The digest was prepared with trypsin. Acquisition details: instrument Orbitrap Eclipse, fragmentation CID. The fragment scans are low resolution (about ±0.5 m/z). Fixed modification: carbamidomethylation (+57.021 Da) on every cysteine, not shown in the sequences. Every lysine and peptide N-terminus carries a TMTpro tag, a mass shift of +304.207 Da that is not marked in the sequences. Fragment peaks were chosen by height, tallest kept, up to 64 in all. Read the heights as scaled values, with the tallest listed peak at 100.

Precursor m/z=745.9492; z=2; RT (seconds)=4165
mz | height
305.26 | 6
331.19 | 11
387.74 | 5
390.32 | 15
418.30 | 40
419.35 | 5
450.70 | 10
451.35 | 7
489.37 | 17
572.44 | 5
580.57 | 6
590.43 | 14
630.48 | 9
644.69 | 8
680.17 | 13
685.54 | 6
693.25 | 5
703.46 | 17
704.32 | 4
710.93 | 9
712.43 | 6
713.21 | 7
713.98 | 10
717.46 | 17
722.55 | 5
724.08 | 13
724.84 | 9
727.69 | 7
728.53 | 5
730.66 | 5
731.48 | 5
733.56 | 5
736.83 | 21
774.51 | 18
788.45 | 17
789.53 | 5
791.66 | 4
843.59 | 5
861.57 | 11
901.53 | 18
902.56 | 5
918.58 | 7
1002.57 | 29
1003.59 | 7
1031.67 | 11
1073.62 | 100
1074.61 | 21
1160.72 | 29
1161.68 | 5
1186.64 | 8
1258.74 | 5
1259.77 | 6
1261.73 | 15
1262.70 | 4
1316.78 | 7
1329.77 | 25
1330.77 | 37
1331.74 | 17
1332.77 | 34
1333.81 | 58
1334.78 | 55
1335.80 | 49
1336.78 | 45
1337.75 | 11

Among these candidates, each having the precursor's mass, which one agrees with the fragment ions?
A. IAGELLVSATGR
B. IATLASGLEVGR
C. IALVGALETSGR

Answer: B
Compare the matched b and y ions: 10 for A, 19 for B and 8 for C.

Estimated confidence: 99%
Labelled peaks: y3 at 331.19 | a1 at 390.32 | b1 at 418.30 | b1 M+1 at 419.35 | y9++ at 451.35 | b2 at 489.37 | b3-H2O at 572.44 | b3 at 590.43 | y6 at 630.48 | b4-H2O at 685.54 | b4 at 703.46 | b4 M+1 at 704.32 | y7 at 717.46 | prec-H2O++ at 736.83 | b5 at 774.51 | y8 at 788.45 | y8 M+1 at 789.53 | b6-H2O at 843.59 | b6 at 861.57 | y9 at 901.53 | y9 M+1 at 902.56 | b7 at 918.58 | y10 at 1002.57 | y10 M+1 at 1003.59 | b8 at 1031.67 | y11 at 1073.62 | y11 M+1 at 1074.61 | b9 at 1160.72 | b9 M+1 at 1161.68 | b10 at 1259.77 | b11 at 1316.78